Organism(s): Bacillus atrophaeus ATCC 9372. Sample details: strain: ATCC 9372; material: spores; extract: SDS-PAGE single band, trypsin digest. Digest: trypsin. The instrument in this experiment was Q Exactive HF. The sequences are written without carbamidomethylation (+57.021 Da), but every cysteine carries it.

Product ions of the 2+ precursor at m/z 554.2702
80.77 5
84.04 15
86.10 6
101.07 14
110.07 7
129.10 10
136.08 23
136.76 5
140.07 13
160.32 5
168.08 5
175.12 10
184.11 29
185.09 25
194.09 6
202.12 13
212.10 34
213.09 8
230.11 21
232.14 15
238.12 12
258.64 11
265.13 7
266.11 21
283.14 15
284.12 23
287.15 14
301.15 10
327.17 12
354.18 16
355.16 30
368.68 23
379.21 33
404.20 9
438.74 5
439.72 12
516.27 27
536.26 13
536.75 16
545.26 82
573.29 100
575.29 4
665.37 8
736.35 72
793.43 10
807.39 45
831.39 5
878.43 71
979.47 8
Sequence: QTAAYGHFGR, probability 0.99
Error: +0.1 ppm | Share of listed intensity explained: 76% | Backbone bonds with an ion: 9 of 9 | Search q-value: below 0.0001 | Protein match: S-adenosylmethionine synthase (metK, A0ABM5M0D9) | Position in protein: 368-377 | Organism: Bacillus atrophaeus | Neutral mass: 1106.526 Da
Fragment ions: 175.12 (y1); 232.14 (y2); 379.21 (y3); 516.27 (y4); 573.29 (y5); 287.15 (y5++); 736.35 (y6); 368.68 (y6++); 807.39 (y7); 404.20 (y7++); 878.43 (y8); 439.72 (y8++); 979.47 (y9); 230.11 (b2); 301.15 (b3); 212.10 (b2-H2O); 213.09 (b2-NH3); 283.14 (b3-H2O); 284.12 (b3-NH3); 354.18 (b4-H2O); 355.16 (b4-NH3); 101.07 (a1); 202.12 (a2); 545.26 (parent-H2O++); 84.04 (immonium Q-NH3); 110.07 (immonium H); 136.08 (immonium Y)